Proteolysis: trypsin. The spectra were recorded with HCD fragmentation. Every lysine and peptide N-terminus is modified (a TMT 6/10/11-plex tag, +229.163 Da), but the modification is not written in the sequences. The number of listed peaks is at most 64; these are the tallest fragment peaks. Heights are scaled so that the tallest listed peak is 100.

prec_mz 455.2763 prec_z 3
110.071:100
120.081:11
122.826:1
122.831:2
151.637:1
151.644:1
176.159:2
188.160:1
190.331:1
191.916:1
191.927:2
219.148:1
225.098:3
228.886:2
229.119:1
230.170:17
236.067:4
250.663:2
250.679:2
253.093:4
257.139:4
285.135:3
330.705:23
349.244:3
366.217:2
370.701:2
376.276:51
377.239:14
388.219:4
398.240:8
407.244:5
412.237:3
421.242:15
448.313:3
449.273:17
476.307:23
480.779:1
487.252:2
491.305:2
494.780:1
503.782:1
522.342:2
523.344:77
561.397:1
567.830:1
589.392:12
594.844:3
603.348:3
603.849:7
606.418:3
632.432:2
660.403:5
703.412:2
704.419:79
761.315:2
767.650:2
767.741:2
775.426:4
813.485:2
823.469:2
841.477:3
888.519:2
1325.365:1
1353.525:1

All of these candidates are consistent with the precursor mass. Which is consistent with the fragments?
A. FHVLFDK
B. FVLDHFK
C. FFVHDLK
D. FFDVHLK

Candidate B. Series b and y, matched ions: 4 for A, 14 for B, 3 for C and 3 for D.

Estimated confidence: almost certain
Peak annotations:
ion	m/z
y1	376.276
y2	523.344
y3	660.403
y3(2+)	330.705
y4	775.426
y4(2+)	388.219
y5	888.519
b1	377.239
b2	476.307
b3	589.392
b4	704.419
b5	841.477
b5(2+)	421.242
b6(2+)	494.780
b5-H2O	823.469
b5-H2O(2+)	412.237
a1	349.244
a2	448.313
a3	561.397
a5	813.485
p-H2O(3+)	449.273
internal DH-CO	225.098
internal LD	229.119
internal DH	253.093
internal HF-CO	257.139
internal HF	285.135
immonium H	110.071
immonium F	120.081
tag ion	230.170